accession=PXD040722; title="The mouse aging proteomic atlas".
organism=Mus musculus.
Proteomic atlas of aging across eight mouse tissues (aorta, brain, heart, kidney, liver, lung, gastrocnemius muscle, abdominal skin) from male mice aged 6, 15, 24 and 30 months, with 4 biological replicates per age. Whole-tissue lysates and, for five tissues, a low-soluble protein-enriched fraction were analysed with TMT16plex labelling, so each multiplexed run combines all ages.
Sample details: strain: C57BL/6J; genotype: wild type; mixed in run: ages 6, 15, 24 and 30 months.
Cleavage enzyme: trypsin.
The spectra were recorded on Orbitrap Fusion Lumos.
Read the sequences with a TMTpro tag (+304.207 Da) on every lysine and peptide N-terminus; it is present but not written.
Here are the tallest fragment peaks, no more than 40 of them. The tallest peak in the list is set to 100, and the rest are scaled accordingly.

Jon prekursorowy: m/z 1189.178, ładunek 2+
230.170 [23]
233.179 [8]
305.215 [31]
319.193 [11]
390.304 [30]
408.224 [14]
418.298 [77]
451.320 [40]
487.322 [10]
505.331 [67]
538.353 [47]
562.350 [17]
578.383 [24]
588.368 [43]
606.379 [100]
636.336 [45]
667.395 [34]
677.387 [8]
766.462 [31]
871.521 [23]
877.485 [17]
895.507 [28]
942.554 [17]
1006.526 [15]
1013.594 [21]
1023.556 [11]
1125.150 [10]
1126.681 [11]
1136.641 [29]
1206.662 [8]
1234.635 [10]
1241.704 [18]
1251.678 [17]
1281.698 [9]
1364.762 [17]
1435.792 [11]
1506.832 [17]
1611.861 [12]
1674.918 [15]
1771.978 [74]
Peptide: LSTPPAAALDLQEVESK (99%)
Modifications: only the fixed ones
Calculated monoisotopic mass: 2376.3397 Da
Backbone bonds with an ion: 15 of 16
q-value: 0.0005
Taxon: Mus musculus
Precursor neutral mass: 2376.341 Da
Termini: one end was not made by the enzyme
Order not shown by the fragments: P5-A6
Matched peaks: 451.320 -> y1, 538.353 -> y2, 667.395 -> y3, 766.462 -> y4, 895.507 -> y5, 1023.556 -> y6, 1136.641 -> y7, 1251.678 -> y8, 1364.762 -> y9, 1435.792 -> y10, 1506.832 -> y11, 1674.918 -> y13, 1771.978 -> y14, 418.298 -> b1, 505.331 -> b2, 606.379 -> b3, 871.521 -> b6, 942.554 -> b7, 1013.594 -> b8, 1126.681 -> b9, 1241.704 -> b10, 487.322 -> b2-H2O, 588.368 -> b3-H2O, 390.304 -> a1, 578.383 -> a3, 408.224 -> int(PPAAA), 305.215 -> tag ion